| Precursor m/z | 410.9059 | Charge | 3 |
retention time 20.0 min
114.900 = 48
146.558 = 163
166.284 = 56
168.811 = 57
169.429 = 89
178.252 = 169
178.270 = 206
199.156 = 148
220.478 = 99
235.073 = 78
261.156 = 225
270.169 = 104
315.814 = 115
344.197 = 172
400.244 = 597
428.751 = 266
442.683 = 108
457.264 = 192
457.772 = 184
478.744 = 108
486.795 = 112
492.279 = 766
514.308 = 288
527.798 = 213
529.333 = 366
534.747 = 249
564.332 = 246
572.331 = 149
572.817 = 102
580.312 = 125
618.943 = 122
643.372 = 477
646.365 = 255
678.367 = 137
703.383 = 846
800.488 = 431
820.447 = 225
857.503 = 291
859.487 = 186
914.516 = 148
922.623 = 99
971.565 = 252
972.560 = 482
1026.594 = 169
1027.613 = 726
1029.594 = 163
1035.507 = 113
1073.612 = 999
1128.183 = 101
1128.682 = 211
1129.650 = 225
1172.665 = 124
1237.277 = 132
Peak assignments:
mz,ion
572.331,y11++
529.333,z4
643.372,z6 +GG
400.244,z7++ +R
428.751,z8++ +G
457.264,z9++ +G
1026.594,z10 +L
564.332,z11++ +T
646.365,c7
703.383,c8 +G
859.487,c9 +R
972.560,c10 +I
486.795,c10++
1073.612,c11 +T
261.156,z2+H
800.488,z7+H
857.503,z8+H
1027.613,z10+H
971.565,c10-H
First choice: STLGGRGGRITR, probability 99%
Modified residues: none; Chemical formula: C49H91N21O16; Theoretical neutral mass: 1229.6953 Da; Matched intensity: 57%; Protein match: Zinc finger protein 429 (ZNF429, Q86V71); Location: 655-666; Taxon: Homo sapiens; Precursor neutral mass: 1229.696 Da

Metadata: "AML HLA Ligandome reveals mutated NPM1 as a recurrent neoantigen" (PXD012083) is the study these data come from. Species: Homo sapiens. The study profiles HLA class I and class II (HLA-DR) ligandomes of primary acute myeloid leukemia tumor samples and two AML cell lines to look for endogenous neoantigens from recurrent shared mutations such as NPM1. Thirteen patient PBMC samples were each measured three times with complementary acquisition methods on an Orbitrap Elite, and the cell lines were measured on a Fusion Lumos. Recorded for this sample: clinical group: acute myeloid leukemia; extract: HLA-bound peptides (immunoprecipitation). Note that the peptides were measured with no protease digestion. Which fragmentation method? EThcD.